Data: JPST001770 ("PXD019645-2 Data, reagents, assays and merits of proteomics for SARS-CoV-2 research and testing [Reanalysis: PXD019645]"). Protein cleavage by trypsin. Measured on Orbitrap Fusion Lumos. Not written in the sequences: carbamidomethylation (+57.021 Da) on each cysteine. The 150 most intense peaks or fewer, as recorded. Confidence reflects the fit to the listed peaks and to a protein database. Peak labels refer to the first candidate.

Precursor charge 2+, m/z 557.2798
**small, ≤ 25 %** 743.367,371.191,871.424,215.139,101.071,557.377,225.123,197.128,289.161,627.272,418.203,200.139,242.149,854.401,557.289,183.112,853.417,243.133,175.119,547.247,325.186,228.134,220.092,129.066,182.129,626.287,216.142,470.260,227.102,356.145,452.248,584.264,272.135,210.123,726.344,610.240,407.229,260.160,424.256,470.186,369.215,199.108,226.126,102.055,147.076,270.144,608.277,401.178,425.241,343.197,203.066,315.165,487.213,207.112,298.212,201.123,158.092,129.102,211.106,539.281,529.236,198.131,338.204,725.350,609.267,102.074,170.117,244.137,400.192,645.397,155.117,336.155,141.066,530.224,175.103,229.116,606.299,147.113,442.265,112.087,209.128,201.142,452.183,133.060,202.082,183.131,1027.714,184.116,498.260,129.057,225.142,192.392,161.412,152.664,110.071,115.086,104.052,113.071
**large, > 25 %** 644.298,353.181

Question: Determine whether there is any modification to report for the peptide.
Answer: No modification to report.

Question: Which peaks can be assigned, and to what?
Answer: 175.12 -> y1, 289.16 -> y2, 418.20 -> y3, 547.25 -> y4, 644.30 -> y5, 743.37 -> y6, 871.42 -> y7, 243.13 -> b2, 371.19 -> b3, 470.26 -> b4, 158.09 -> y1-NH3, 272.14 -> y2-NH3, 400.19 -> y3-H2O, 401.18 -> y3-NH3, 529.24 -> y4-H2O, 530.22 -> y4-NH3, 626.29 -> y5-H2O, 627.27 -> y5-NH3, 725.35 -> y6-H2O, 726.34 -> y6-NH3, 853.42 -> y7-H2O, 854.40 -> y7-NH3, 225.12 -> b2-H2O, 353.18 -> b3-H2O, 452.25 -> b4-H2O, 102.06 -> a1, 215.14 -> a2, 343.20 -> a3, 442.27 -> a4, 197.13 -> internal-VP, 199.11 -> internal-PE-CO, 200.14 -> internal-QV-CO, 227.10 -> internal-PE, 228.13 -> internal-QV, 242.15 -> internal-LQ, 325.19 -> internal-QVP, 356.15 -> internal-PEE, 470.19 -> internal-PEEN, 101.07 -> imm. Q, 112.09 -> imm. R-NH3, 102.07 -> imm. Q isotope, 198.13 -> internal-VP isotope, 201.14 -> internal-QV-CO isotope, 216.14 -> a2 isotope, 226.13 -> b2-H2O isotope, 244.14 -> b2 isotope

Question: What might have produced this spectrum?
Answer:
#1 ELQVPEENR [secure, 99%]

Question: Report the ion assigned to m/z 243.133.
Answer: The peak at m/z 243.133 is b2: the first 2 residues (EL), charge 1+.

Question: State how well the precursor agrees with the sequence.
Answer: The calculated value is m/z 557.2804, and the resulting error is -1.0 ppm.

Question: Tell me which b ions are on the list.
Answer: b2, b3 and b4.